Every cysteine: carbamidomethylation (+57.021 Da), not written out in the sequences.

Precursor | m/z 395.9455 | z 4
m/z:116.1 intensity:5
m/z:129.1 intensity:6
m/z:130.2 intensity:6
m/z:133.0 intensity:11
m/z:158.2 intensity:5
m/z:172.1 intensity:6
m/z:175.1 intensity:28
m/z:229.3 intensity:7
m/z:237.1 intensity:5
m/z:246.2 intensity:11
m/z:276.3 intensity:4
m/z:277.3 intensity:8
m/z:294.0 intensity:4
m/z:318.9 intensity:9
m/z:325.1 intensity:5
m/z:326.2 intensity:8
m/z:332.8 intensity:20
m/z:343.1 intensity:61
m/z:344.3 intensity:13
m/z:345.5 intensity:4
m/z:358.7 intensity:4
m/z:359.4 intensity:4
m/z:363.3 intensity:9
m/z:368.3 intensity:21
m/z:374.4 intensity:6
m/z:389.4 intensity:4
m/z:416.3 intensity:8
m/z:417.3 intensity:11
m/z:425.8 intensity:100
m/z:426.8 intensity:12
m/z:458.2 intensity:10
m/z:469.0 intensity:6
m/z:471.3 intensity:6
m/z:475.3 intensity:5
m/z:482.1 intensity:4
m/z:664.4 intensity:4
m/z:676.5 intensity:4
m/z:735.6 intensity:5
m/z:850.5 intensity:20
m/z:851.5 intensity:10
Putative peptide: HRLEQADICDPAR
Probability: 99%
Mods: only the fixed ones
Molecular formula: C64H105N23O22S
Theoretical neutral mass: 1579.7525 Da
Bond coverage: 8 of 12
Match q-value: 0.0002
Precursor neutral mass: 1579.753 Da
Stretches of unproven order: H1-R2, L3-Q5, I8-C9
Interpreted peaks: b7 2+ at 425.8, y3 at 343.1, y1 at 175.1, b6 2+ at 368.3, b5 2+ at 332.8, b7 at 850.5, y2 at 246.2, b7 13C at 851.5, y4 at 458.2, y3-NH3 at 326.2, y3 2+ at 172.1, y3-H2O at 325.1, b2 at 294.0, b5 at 664.4

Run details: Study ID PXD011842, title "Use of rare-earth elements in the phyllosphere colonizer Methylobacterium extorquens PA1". Organism(s): Methylorubrum extorquens PA1. Sample conditions: strain: PA1; material: bacterial cells. Enzymatic digestion was performed using trypsin. Fragmentation was carried out by HCD, with Orbitrap Fusion as the instrument. Fragments were measured at unit resolution, so match them within 0.5 m/z.